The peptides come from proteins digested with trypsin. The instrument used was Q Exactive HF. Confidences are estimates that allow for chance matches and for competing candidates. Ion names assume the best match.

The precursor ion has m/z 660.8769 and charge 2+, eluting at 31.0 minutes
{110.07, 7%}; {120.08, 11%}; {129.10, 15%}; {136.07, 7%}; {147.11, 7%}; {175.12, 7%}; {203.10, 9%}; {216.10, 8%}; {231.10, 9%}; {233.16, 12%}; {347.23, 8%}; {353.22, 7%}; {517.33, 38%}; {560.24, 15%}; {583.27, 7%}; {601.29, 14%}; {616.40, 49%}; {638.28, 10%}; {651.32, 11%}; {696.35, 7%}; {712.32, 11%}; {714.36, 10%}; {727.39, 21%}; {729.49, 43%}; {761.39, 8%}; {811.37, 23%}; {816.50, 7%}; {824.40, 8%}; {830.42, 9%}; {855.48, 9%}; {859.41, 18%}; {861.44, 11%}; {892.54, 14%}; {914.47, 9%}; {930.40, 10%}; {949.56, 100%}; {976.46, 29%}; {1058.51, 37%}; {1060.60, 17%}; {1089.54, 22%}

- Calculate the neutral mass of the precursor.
  It comes to 1319.739 Da, via (m/z − 1.00728) × 2.

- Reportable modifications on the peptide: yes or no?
  None.

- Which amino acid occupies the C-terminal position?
  K = lysine.

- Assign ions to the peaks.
  y1	147.11
y3	347.23
y5	517.33
y6	616.40
y7	729.49
y8	892.54
y9	949.56
b9	861.44
y10-NH3	1060.60
a2	129.10
int. SQ	216.10
imm. Y	136.07

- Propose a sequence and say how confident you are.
    GVSQGYIVGLTVK: 99%

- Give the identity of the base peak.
  m/z 949.56 is identified as y9, representing the last 9 residues (GYIVGLTVK), charge 1+.

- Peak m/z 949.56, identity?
  It is y9 at m/z 949.56: the last 9 residues (GYIVGLTVK), charge 1+.

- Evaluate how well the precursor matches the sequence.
  Compared with the calculated m/z (660.8797), the error amounts to -4.3 ppm.

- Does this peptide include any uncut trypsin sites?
  Count: 0.